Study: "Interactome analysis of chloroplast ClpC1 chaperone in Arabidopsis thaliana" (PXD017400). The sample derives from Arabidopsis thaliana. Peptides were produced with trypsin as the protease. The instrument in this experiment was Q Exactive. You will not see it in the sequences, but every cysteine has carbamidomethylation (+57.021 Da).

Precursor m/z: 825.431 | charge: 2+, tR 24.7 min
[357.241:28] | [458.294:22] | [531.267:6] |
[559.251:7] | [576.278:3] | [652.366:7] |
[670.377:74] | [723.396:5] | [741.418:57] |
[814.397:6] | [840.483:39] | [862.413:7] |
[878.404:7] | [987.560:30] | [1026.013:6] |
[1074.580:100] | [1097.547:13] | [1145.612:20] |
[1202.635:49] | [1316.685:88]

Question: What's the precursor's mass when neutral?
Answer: A neutral mass of 1648.847 Da follows from (m/z − 1.00728) × 2.

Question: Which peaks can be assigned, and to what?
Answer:
  458.294 y4
  559.251 b6-NH3
  576.278 b6
  652.366 y6-H2O
  670.377 y6
  723.396 y7-H2O
  741.418 y7
  840.483 y8
  987.560 y9
  1074.580 y10
  1145.612 y11
  1202.635 y12
  1316.685 y13

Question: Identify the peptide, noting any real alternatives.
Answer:
#1 YAVNGASFVAPDTPLK	0.99

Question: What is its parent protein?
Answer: At4g22010 (SKS4, O65449), residues 364 to 379 (not unique: other genes encoding it, 1).